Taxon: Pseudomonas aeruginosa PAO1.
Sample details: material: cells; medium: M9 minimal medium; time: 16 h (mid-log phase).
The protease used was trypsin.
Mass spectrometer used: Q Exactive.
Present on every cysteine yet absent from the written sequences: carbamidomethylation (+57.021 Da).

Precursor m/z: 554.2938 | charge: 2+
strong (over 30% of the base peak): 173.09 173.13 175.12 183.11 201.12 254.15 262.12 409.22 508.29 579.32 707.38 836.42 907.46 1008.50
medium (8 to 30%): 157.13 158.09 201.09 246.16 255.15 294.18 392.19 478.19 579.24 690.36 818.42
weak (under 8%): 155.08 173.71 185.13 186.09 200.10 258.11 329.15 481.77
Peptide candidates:
* VTAEQAVYAR (confidence 99%)
Calculated monoisotopic mass: 1106.5720 Da
Source protein: ProQ/FinO domain-containing protein (PA2582, Q9I0Q4)
Taxon: Pseudomonas aeruginosa
Order taken from the database: none
Peak assignments: {"175.12": "y1", "246.16": "y2", "409.22": "y3", "508.29": "y4", "579.32": "y5", "707.38": "y6", "836.42": "y7", "907.46": "y8", "1008.50": "y9", "201.12": "b2", "158.09": "y1-NH3", "392.19": "y3-NH3", "690.36": "y6-NH3", "818.42": "y7-H2O", "183.11": "b2-H2O", "254.15": "b3-H2O", "173.13": "a2", "155.08": "int(TA-H2O)", "173.09": "int(TA)", "200.10": "int(QA)", "201.09": "int(AE)", "258.11": "int(EQ)", "329.15": "int(AEQ)"}